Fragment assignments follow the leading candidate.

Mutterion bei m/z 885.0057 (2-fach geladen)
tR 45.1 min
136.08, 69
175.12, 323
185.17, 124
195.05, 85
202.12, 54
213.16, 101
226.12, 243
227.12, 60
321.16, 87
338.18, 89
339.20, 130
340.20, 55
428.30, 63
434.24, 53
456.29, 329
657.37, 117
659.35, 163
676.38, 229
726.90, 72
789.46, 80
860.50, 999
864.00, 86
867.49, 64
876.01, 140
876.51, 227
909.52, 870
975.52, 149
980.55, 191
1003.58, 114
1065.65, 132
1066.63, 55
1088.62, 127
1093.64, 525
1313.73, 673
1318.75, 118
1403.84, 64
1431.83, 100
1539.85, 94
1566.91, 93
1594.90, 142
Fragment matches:
175.12	y1 +R
338.18	y2 +Y
676.38	y5 +PQI
789.46	y6 +L
860.50	y7 +A
975.52	y8 +D
1088.62	y9 +I
1313.73	y11 +PQ
657.37	y11(2+)
213.16	b2 +VL
456.29	b4 +SR
909.52	b8
980.55	b9 +A
1093.64	b10 +L
1318.75	b12 +PQ
1431.83	b13 +I
1594.90	b14 +Y
321.16	y2-17
434.24	y3-17
659.35	y5-17
726.90	y12-17(2+)
185.17	a2
428.30	a4
1065.65	a10
1403.84	a13
1566.91	a14
876.01	precursor-18(2+)
226.12	int PQ
339.20	int PQI
136.08	imm. Y
876.51	precursor-18(2+)+i
Suggested sequence: VLSRPQIDALPQIYR, probability 0.99
Monoisotopic mass: 1767.9996 Da
Error: -1.5 ppm
Matched intensity: 91%
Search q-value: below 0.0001
From protein: Prohibitin (FUG_LOCUS257758, A0A2H3FTM4)
Location: 122-136
Species: Gibberella zeae
Measured neutral mass: 1767.997 Da
Residues the ladder does not order: V1-L2, S3-R4, P5-Q6, P11-Q12

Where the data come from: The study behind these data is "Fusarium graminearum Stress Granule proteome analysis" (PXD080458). Source organism: Fusarium graminearum. Sample details: extract: stress granule-enriched fraction. enzyme=trypsin. Acquired on Q Exactive.